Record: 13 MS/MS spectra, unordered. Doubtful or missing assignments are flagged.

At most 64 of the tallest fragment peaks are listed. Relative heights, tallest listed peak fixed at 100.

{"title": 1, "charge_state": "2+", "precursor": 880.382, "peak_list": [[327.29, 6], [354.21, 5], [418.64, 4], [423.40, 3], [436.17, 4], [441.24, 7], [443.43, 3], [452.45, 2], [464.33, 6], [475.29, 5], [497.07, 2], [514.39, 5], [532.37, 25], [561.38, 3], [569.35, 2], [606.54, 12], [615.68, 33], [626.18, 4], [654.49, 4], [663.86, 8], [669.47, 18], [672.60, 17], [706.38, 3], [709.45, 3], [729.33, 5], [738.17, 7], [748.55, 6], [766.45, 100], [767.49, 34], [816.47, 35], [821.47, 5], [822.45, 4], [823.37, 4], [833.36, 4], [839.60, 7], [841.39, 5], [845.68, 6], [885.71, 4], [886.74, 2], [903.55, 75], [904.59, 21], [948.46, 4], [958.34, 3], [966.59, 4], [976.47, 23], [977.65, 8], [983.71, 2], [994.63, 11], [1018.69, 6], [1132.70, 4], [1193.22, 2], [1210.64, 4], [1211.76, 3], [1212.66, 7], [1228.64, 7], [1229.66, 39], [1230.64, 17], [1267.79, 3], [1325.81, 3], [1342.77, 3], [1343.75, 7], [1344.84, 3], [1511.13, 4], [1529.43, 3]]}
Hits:
  [+42.0106]-GSVMNPNDHPHGGGEGR [likely]
Annotated peaks: 452.45 [y9++], 475.29 [y5], 532.37 [y6], 606.54 [y12-H2O++ or b11-NH3++], 615.68 [y12++], 669.47 [y7], 672.60 [y13++], 748.55 [y8-H2O], 766.45 [y8], 767.49 [y8 M+1], 903.55 [y9], 904.59 [y9 M+1], 966.59 [a9], 976.47 [b9-H2O], 977.65 [b9-H2O M+1], 994.63 [b9], 1018.69 [y10], 1132.70 [y11], 1210.64 [b11-H2O], 1211.76 [b11-H2O M+1], 1212.66 [y12-NH3], 1228.64 [b11], 1229.66 [y12], 1230.64 [y12 M+1], 1267.79 [b12-H2O], 1342.77 [b13], 1343.75 [y13], 1344.84 [y13 M+1]

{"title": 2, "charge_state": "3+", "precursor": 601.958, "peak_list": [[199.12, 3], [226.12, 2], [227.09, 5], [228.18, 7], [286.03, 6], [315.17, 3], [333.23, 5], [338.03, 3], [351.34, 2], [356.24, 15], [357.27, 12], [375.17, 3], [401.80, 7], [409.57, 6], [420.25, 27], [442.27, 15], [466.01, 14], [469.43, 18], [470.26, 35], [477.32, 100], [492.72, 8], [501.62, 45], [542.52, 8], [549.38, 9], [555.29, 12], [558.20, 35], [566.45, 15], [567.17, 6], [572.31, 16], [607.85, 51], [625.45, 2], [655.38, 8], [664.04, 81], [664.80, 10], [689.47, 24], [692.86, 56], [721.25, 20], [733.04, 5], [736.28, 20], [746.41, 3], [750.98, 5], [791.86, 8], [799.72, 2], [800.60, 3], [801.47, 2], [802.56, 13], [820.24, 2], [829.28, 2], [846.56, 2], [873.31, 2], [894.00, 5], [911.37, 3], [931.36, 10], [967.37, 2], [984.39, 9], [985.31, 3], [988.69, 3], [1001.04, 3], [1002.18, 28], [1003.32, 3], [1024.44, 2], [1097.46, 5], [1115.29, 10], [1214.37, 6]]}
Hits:
  [+42.0106]-NMDGNM[+15.9949]PLALVIGSEGK [toss-up]
  [+42.0106]-NM[+15.9949]DGNMPLALVIGSEGK [long shot]
Species: Bacillus subtilis
Annotated peaks for the first candidate: 315.17 [y3-H2O], 333.23 [y3], 375.17 [a3], 401.80 [y8++], 420.25 [y4], 442.27 [b4-H2O], 466.01 [b8++], 477.32 [y5], 492.72 [b9-H2O++], 501.62 [b9++], 542.52 [y11++], 549.38 [b10-H2O++], 558.20 [b10++], 572.31 [y6-H2O], 607.85 [b11++], 655.38 [b12-H2O++], 664.04 [y13-H2O++ or b12++], 689.47 [y7], 692.86 [b13++], 721.25 [b6], 736.28 [b14++], 791.86 [b15-H2O++], 802.56 [y8], 931.36 [b8], 984.39 [b9-H2O], 985.31 [b9-H2O M+1], 1002.18 [b9], 1003.32 [b9 M+1], 1097.46 [b10-H2O], 1115.29 [b10]

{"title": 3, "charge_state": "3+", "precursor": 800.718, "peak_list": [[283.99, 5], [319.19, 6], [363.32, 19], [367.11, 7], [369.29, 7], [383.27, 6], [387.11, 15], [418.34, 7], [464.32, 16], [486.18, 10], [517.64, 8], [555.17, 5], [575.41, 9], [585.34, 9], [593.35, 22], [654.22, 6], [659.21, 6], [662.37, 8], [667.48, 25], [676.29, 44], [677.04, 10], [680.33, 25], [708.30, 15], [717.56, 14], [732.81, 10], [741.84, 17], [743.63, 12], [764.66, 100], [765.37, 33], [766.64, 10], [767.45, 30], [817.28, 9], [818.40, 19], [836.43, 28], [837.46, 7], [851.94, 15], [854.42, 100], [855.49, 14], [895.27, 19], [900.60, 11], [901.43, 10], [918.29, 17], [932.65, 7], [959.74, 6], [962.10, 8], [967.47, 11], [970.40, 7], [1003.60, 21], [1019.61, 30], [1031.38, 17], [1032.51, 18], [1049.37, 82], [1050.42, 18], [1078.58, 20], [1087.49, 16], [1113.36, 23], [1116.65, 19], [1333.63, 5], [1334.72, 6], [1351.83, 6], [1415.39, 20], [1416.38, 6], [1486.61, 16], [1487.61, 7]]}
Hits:
  ILYAN[+0.9840]TQLMPDATISSSETGMR [very likely]
Chemical formula: C101H166N26O37S2; Cleavages seen: 11 of 21; Species: Bacillus subtilis; Stretches of unproven order: Y3-A4, N5-L8, P10-T13, G20-R22
Annotated peaks: 363.32 [y3], 464.32 [y4], 575.41 [y5-H2O], 593.35 [y5], 662.37 [y6-H2O], 676.29 [y13++], 680.33 [y6], 708.30 [b13-H2O++], 717.56 [b13++], 741.84 [y14++], 765.37 [b14-H2O++], 767.45 [y7], 817.28 [b15++], 836.43 [y8-H2O], 851.94 [b16-H2O++], 854.42 [y8], 855.49 [y8 M+1], 900.60 [b8-H2O], 918.29 [b8], 967.47 [y9], 970.40 [y18++], 1019.61 [b19++], 1032.51 [b9-NH3], 1049.37 [b9], 1050.42 [b9 M+1], 1078.58 [y20-H2O++], 1087.49 [y20++], 1333.63 [y13-H2O], 1334.72 [y13-NH3], 1351.83 [y13]

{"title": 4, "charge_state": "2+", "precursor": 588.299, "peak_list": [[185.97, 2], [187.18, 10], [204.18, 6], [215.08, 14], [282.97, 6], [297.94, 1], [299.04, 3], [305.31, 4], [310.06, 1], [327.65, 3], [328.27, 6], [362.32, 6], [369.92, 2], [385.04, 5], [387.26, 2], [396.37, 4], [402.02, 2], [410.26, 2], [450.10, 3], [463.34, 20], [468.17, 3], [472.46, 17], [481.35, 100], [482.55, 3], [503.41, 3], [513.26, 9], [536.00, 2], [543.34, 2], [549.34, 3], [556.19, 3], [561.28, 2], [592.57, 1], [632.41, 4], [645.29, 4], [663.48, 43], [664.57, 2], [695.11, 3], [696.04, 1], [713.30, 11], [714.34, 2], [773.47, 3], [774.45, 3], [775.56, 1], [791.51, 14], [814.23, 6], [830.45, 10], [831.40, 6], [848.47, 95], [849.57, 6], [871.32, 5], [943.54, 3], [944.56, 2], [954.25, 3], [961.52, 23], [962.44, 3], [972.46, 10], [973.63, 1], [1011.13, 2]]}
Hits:
  DVIGQAQ[+0.9840]TGTGK [near certain]
Chemical formula: C48H82N14O20; Cleavages seen: 8 of 11; Species: Bacillus subtilis; Stretches of unproven order: D1-V2, A6-Q7, G11-K12
Annotated peaks: 187.18 [a2 or y2-NH3], 204.18 [y2], 215.08 [b2], 305.31 [y3], 328.27 [b3], 362.32 [y4], 385.04 [b4], 396.37 [y8++], 463.34 [y5], 472.46 [y10-H2O++], 481.35 [y10++], 513.26 [b5], 645.29 [y7-H2O], 663.48 [y7], 664.57 [y7 M+1], 713.30 [b7], 714.34 [b7 M+1], 773.47 [y8-H2O], 774.45 [y8-NH3], 775.56 [y8-NH3 M+1], 791.51 [y8], 814.23 [b8], 830.45 [y9-H2O], 848.47 [y9], 849.57 [y9 M+1], 871.32 [b9], 943.54 [y10-H2O], 961.52 [y10], 962.44 [y10 M+1], 972.46 [b10], 973.63 [b10 M+1]

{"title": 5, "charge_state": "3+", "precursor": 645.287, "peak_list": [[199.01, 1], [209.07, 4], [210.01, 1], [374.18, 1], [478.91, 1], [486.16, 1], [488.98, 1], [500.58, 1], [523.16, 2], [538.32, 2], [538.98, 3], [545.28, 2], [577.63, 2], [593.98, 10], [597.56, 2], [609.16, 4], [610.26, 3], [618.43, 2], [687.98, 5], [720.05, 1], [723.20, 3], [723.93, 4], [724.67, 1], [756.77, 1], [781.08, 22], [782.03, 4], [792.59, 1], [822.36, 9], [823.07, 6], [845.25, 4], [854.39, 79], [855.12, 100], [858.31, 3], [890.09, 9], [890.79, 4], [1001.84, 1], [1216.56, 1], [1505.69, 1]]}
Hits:
  [+42.0106]-LAM[+15.9949]DAASSEFYNKEDGK [long shot]
Annotated peaks: 209.07 [b2-H2O], 374.18 [b3], 593.98 [y16+++], 609.16 [y10++], 687.98 [y12++], 723.20 [y13++], 781.08 [y14++], 845.25 [y15-H2O++], 854.39 [y15++], 890.09 [y16++], 1216.56 [y10]

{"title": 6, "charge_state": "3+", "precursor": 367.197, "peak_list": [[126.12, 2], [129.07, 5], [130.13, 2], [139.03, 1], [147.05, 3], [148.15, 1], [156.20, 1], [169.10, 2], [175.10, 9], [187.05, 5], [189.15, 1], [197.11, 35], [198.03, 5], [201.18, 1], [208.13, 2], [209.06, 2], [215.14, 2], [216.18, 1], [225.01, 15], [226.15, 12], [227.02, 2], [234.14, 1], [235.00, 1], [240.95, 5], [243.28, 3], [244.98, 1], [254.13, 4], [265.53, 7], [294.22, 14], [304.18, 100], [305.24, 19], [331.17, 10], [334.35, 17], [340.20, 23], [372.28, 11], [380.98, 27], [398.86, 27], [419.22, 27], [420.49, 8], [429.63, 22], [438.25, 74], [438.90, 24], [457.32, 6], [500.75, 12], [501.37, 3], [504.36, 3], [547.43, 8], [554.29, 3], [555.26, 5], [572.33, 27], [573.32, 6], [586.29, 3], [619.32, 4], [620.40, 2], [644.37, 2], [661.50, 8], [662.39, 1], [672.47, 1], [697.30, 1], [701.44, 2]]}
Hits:
  [+26.0157]-VVDVNKDER [likely]
Annotated peaks: 175.10 [y1], 197.11 [a2], 225.01 [b2], 304.18 [y2], 331.17 [y5++], 340.20 [b3], 380.98 [y6++], 398.86 [b7++], 419.22 [y3], 438.25 [y7++], 547.43 [y4], 661.50 [y5], 662.39 [y5 M+1]

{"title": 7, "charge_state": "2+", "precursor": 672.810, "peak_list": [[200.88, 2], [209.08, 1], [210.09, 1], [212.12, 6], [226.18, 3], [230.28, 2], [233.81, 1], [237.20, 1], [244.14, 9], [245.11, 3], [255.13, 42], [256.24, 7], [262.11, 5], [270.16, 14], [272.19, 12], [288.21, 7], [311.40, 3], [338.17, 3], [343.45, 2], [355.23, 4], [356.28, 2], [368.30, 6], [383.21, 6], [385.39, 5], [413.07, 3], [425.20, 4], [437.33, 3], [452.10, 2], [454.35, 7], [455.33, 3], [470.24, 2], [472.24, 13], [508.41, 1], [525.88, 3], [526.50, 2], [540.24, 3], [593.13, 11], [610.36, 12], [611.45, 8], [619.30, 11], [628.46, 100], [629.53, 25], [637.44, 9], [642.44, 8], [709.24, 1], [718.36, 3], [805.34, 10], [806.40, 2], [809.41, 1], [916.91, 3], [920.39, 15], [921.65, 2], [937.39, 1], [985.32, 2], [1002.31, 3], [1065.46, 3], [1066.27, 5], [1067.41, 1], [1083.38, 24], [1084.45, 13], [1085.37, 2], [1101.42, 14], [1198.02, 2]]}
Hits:
  FNYDSVM[+15.9949]Q[+0.9840]VPK [near certain]
Chemical formula: C60H89N13O20S; Cleavages seen: 8 of 10; Species: Bacillus subtilis; Stretches of unproven order: F1-N2, P10-K11
Annotated peaks: 226.18 [y2-H2O], 244.14 [y2], 262.11 [b2], 425.20 [b3], 472.24 [y4], 540.24 [b4], 619.30 [y5], 709.24 [b6-NH3], 718.36 [y6], 805.34 [y7], 806.40 [y7 M+1], 920.39 [y8], 985.32 [b8-NH3], 1002.31 [b8], 1065.46 [y9-H2O], 1083.38 [y9 or b9-H2O], 1101.42 [b9]

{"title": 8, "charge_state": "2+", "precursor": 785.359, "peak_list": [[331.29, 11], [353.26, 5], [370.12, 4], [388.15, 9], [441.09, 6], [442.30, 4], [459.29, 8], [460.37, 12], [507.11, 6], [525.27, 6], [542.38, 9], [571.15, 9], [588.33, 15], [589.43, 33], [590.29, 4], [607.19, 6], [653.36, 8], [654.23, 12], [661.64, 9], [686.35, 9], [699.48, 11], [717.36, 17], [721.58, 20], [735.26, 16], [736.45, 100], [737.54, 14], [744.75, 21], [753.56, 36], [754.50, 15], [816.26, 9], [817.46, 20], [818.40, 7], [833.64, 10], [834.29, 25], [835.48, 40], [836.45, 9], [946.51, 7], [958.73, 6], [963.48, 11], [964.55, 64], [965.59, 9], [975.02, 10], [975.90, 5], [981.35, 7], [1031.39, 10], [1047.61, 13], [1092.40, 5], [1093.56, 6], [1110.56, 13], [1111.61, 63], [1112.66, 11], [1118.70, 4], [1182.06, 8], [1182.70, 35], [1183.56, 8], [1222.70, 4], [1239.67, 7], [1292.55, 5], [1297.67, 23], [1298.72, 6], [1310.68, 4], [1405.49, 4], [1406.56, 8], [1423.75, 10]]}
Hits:
  TGNDAM[+15.9949]EVFEQ[+0.9840]ALK [near certain]
Chemical formula: C66H104N16O26S; Cleavages seen: 11 of 13; Species: Bacillus subtilis; Stretches of unproven order: T1-N3
Annotated peaks: 331.29 [y3], 370.12 [b4-H2O], 388.15 [b4], 459.29 [b5], 460.37 [y4], 588.33 [b6-H2O], 589.43 [y5], 590.29 [y5 M+1], 717.36 [b7-H2O], 735.26 [b7], 736.45 [y6], 737.54 [y6 M+1], 817.46 [y7-H2O or b8-NH3], 834.29 [b8], 835.48 [y7], 836.45 [y7 M+1], 946.51 [y8-H2O], 963.48 [b9-H2O], 964.55 [y8], 965.59 [y8 M+1], 981.35 [b9], 1092.40 [b10-H2O], 1110.56 [b10], 1111.61 [y9], 1112.66 [y9 M+1], 1182.70 [y10], 1183.56 [y10 M+1], 1239.67 [b11], 1292.55 [b12-H2O], 1297.67 [y11], 1298.72 [y11 M+1], 1310.68 [b12], 1406.56 [b13-NH3], 1423.75 [b13]

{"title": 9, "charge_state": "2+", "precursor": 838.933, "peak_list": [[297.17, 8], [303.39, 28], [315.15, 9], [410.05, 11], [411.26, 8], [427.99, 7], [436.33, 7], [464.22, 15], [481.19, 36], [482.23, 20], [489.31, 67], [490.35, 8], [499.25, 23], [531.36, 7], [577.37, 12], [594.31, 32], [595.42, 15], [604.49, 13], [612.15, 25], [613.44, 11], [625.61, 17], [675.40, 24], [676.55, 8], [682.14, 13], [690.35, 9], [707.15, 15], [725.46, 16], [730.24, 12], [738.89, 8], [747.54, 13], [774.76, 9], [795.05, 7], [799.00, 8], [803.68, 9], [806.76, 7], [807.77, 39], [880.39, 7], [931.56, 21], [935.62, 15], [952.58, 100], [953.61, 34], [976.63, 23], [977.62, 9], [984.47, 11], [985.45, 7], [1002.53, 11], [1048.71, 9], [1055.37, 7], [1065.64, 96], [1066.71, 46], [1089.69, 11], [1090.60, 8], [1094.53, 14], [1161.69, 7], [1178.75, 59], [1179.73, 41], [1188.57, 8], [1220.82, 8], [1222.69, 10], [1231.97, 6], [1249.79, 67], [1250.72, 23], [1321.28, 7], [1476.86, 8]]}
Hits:
  [+42.0106]-SANIALINYADGEKR [long shot]
Annotated peaks: 297.17 [b3-H2O], 303.39 [y2], 315.15 [b3], 481.19 [b5-H2O], 489.31 [y4], 490.35 [y4 M+1], 499.25 [b5], 594.31 [b6-H2O], 604.49 [y5], 625.61 [y11++], 675.40 [y6], 676.55 [y6 M+1], 682.14 [y12++], 725.46 [b7], 738.89 [y13++], 774.76 [y14++], 952.58 [y8], 953.61 [y8 M+1], 984.47 [b9-H2O], 1002.53 [b9], 1065.64 [y9], 1066.71 [y9 M+1], 1161.69 [y10-NH3], 1178.75 [y10], 1179.73 [y10 M+1], 1188.57 [b11], 1249.79 [y11], 1250.72 [y11 M+1], 1476.86 [y13]

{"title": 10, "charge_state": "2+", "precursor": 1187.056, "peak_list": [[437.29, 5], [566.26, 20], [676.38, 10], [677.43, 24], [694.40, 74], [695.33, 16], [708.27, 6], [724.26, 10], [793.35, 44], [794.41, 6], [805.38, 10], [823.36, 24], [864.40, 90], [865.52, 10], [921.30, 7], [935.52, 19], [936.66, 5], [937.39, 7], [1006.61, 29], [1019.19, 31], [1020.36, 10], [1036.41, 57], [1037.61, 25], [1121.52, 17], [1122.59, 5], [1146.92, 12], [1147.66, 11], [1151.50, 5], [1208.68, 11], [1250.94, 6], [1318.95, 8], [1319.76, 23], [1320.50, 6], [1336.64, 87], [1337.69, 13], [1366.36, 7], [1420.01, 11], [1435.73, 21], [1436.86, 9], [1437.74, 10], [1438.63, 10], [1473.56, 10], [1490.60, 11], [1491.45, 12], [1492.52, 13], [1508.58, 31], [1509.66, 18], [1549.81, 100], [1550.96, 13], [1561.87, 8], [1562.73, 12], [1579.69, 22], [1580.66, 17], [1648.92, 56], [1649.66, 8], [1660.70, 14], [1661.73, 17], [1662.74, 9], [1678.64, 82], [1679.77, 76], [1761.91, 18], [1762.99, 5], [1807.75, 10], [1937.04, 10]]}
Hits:
  DGFYQIVNVQSDAAAVQEFDR as its M+1 isotope [very likely]
Chemical formula: C104H154N28O36; Cleavages seen: 14 of 20; Species: Bacillus subtilis; Stretches of unproven order: D1-Q5, F19-R21
Annotated peaks: 437.29 [y3], 566.26 [y4], 676.38 [y5-H2O], 677.43 [y5-NH3], 694.40 [y5], 695.33 [y5 M+1], 724.26 [b6], 793.35 [y6], 794.41 [y6 M+1], 805.38 [b7-H2O], 823.36 [b7], 864.40 [y7], 865.52 [y7 M+1], 935.52 [y8], 936.66 [y8 M+1], 937.39 [b8], 1006.61 [y9], 1036.41 [b9], 1037.61 [b9 M+1], 1121.52 [y10], 1122.59 [y10 M+1], 1147.66 [b10-NH3], 1208.68 [y11], 1336.64 [y12], 1337.69 [y12 M+1], 1435.73 [y13], 1436.86 [y13 M+1], 1437.74 [b13], 1438.63 [b13 M+1], 1490.60 [b14-H2O], 1508.58 [b14], 1509.66 [b14 M+1], 1549.81 [y14], 1550.96 [y14 M+1], 1561.87 [b15-H2O], 1562.73 [b15-NH3], 1579.69 [b15], 1580.66 [b15 M+1], 1648.92 [y15], 1660.70 [b16-H2O], 1661.73 [b16-NH3], 1662.74 [b16-NH3 M+1], 1678.64 [b16], 1679.77 [b16 M+1], 1761.91 [y16], 1762.99 [y16 M+1]

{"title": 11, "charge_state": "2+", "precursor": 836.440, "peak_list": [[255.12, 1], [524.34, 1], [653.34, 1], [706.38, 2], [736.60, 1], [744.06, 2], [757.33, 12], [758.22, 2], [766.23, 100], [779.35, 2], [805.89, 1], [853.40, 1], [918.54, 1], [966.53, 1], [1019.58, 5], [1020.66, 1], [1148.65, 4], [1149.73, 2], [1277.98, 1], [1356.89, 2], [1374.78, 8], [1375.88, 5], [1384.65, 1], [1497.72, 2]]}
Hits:
  [+26.0157]-DRPEETVISTVMLR [very likely]
Cleavages seen: 8 of 13; Species: Bacillus subtilis; Stretches of unproven order: P3-E4, T6-V7, S9-M12
Annotated peaks: 524.34 [b4], 653.34 [b5], 706.38 [y6], 757.33 [y13-H2O++ or y13-NH3++], 766.23 [y13++], 853.40 [b7], 966.53 [b8], 1019.58 [y9], 1020.66 [y9 M+1], 1148.65 [y10], 1149.73 [y10 M+1], 1374.78 [y12], 1375.88 [y12 M+1], 1384.65 [b12], 1497.72 [b13]

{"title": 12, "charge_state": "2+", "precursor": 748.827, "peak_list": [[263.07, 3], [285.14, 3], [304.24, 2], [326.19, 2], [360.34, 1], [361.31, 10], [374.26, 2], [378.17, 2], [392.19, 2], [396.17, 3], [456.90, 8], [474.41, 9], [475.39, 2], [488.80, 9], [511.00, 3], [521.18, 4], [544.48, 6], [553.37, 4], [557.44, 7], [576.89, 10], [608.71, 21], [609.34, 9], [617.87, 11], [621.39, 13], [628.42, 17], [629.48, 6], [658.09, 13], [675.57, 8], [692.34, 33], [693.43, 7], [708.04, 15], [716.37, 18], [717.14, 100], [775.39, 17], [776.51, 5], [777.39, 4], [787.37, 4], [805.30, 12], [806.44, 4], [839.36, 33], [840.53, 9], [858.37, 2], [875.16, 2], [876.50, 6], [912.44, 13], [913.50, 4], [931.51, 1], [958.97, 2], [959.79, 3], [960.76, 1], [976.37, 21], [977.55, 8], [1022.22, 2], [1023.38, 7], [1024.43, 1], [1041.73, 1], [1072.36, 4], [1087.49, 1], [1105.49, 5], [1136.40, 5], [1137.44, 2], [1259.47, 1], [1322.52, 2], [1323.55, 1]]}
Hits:
  FDEQ[+0.9840]HFAM[+15.9949]IGER [near certain]
Chemical formula: C65H93N17O22S; Cleavages seen: 10 of 11; Species: Bacillus subtilis; Stretches of unproven order: F1-D2
Annotated peaks: 263.07 [b2], 304.24 [y2], 361.31 [y3], 474.41 [y4], 475.39 [y4 M+1], 488.80 [y8++], 521.18 [b4], 553.37 [y9++], 608.71 [y10-H2O++], 617.87 [y10++], 621.39 [y5], 658.09 [b5], 692.34 [y6], 693.43 [y6 M+1], 787.37 [b6-H2O], 805.30 [b6], 806.44 [b6 M+1], 839.36 [y7], 840.53 [y7 M+1], 858.37 [b7-H2O], 876.50 [b7], 976.37 [y8], 977.55 [y8 M+1], 1023.38 [b8], 1024.43 [b8 M+1], 1105.49 [y9], 1136.40 [b9], 1137.44 [b9 M+1], 1322.52 [b11], 1323.55 [b11 M+1]

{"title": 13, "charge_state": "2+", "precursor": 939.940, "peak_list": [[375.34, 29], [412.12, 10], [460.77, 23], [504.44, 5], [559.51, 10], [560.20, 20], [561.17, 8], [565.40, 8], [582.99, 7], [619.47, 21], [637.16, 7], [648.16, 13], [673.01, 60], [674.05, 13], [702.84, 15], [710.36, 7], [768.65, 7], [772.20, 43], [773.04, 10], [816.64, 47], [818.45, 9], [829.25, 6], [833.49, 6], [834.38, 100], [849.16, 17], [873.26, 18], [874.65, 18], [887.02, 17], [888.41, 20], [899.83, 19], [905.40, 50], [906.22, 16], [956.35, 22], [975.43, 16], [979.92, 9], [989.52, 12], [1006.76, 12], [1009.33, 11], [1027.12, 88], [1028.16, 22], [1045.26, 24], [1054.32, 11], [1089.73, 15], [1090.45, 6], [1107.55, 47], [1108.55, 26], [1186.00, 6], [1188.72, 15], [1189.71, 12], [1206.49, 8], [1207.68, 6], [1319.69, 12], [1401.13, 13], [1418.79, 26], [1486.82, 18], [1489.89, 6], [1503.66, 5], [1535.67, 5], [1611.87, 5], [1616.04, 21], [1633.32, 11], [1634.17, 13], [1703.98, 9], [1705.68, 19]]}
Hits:
  [+27.9949]-GM[+15.9949]DIVIVTTANTDEEAR [very likely]
Chemical formula: C76H127N21O32S; Cleavages seen: 9 of 16; Species: Bacillus subtilis; Stretches of unproven order: G1-I4, N11-T12, D13-E14, E15-R17
Annotated peaks: 375.34 [y3], 560.20 [b5], 561.17 [b5 M+1], 619.47 [y5], 673.01 [b6], 674.05 [b6 M+1], 772.20 [b7], 773.04 [b7 M+1], 834.38 [y7], 873.26 [b8], 888.41 [y8-NH3 or y16-H2O++], 905.40 [y8], 906.22 [y8 M+1], 956.35 [b9-H2O], 1045.26 [b10], 1090.45 [y10-NH3], 1107.55 [y10], 1108.55 [y10 M+1], 1206.49 [y11], 1207.68 [y11 M+1], 1319.69 [y12], 1418.79 [y13]

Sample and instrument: The analysed material came from Bacillus subtilis subsp. subtilis str. 168. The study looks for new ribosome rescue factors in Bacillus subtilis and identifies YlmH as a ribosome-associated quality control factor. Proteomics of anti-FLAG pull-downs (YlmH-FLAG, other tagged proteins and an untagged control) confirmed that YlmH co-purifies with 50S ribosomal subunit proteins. The peptides result from digestion with trypsin. These spectra were measured on Q Exactive Plus. Fragment m/z values are accurate only to about 0.5.